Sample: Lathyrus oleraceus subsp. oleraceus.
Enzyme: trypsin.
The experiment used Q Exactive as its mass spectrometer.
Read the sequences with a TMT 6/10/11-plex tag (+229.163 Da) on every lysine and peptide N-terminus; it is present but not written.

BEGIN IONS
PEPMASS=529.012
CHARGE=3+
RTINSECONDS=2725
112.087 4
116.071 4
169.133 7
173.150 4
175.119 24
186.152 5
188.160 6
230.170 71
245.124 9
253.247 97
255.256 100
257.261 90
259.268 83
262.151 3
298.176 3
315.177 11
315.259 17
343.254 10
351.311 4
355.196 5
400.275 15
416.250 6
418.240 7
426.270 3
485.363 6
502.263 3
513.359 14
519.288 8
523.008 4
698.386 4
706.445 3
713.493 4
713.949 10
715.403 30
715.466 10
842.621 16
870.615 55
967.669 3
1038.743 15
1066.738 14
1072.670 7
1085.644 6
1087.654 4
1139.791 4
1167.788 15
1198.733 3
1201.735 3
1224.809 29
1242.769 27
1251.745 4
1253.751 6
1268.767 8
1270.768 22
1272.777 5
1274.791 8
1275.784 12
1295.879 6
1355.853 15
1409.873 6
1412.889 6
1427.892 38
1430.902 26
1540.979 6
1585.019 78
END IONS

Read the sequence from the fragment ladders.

Given a precursor m/z of 529.012 and a charge of 3+, the neutral mass equals 1584.014 Da.

Reading from the C-terminal end, the y series starts at water plus a proton (19.018):
y1 175.119: +156.101 = R
y2 262.151: +87.032 = S
y? 418.240: +156.089 = a gap that could be R, or G + V
y? 519.288: +101.048 = T
y? 715.403: +196.115 = a gap that could be P + V
y? 1072.670: +357.267 = K(+229.16)
y? 1242.769: +170.099 = a gap that could be A + V, or G + L/I
Last y ion to MH+: 342.25 = L/I with the terminal +229.16

b ions: N-terminus first, starting mass one proton (1.007):
b1 343.254: +342.247 = L/I with the terminal +229.16
b2 400.275: +57.021 = G
b3 513.359: +113.084 = L/I
b4 870.615: +357.256 = K(+229.16)
b5 967.669: +97.054 = P
b6 1066.738: +99.069 = V
b7 1167.788: +101.050 = T
b8 1224.809: +57.021 = G
Last b -> MH+ - H2O (whole peptide): 342.20 = a gap (residues unknown)

Across the two ladders, b 1224.809 to the complement of y 262.151: 99.07 = V

This spectrum was matched to LGLKPVTGVSR, which has a computed mass of 1584.013 Da. Caveat: nothing in these steps tells L from I.

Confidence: 99%
Explained peaks:
precursor	1585.019
cleaved tag	230.170
b4	870.615
y7	715.403
b8	1224.809
y10	1242.769
y1	175.119
a1	315.259
a4	842.621
a6	1038.743
b2	400.275
b7	1167.788
b3	513.359
b6	1066.738
b1	343.254
y2-NH3	245.124
y5	519.288
y4	418.240
y8	1072.670
a3	485.363
internal PVTG	355.196
a7	1139.791
imm. R-NH3	112.087
y7-NH3	698.386
precursor-H2O^3	523.008
b5	967.669
y2	262.151
internal PVT	298.176
y5-NH3	502.263